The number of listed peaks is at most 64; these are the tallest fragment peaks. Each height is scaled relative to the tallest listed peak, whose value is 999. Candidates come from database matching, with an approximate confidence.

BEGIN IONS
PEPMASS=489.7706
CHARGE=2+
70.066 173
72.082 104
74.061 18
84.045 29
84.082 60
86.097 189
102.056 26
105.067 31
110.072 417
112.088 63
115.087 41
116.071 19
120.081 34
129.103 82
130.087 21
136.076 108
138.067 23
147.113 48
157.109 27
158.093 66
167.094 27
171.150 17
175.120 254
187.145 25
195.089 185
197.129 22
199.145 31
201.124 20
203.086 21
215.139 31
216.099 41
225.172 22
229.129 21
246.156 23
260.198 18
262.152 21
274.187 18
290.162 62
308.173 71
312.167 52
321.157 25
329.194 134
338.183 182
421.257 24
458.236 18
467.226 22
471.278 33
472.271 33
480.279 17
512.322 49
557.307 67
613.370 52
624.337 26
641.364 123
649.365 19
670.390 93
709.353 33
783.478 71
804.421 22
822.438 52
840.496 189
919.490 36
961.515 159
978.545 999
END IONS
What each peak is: imm E-H2O 84.045, imm L/I 86.097, imm E 102.056, imm R-NH3 112.088, imm Y 136.076, y1-H2O+ 157.109, y1-NH3+ 158.093, y1+ 175.120, y2-NH3+ 321.157, y2+ 338.183, y3+ 467.226, b4+ 512.322, a5+ 613.370, b5-NH3+ 624.337, b5+ 641.364, y5+ 709.353, b6+ 804.421, y6+ 822.438, parent+ 978.545
ID: RLLEEYR (very high)
Molecular formula: C43H71N13O13 | Calculated mass: 977.5294 Da | Share of listed intensity explained: 47% | Bond coverage: 5 of 6 | Protein match: Acyl-CoA dehydrogenase (mmgC6, A0ABY3YV87) | Species: Streptomyces rimosus | Precursor neutral mass: 977.527 Da | Residues the ladder does not order: L3-E4

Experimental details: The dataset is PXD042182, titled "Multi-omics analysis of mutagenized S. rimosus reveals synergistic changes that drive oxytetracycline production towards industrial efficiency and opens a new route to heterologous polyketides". Organism(s): Streptomyces rimosus subsp. rimosus. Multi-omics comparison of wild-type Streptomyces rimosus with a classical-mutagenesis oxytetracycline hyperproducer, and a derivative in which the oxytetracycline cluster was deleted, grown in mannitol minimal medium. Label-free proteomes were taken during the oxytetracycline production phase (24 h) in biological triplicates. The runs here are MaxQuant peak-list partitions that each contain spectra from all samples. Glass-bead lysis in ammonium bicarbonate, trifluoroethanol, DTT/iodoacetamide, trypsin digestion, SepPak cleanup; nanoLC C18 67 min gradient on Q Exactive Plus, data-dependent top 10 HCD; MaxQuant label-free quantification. Conditions of this sample: material: cells. The digestion used trypsin. Fragment m/z values are singly charged equivalents where a charge could be assigned, and as recorded otherwise.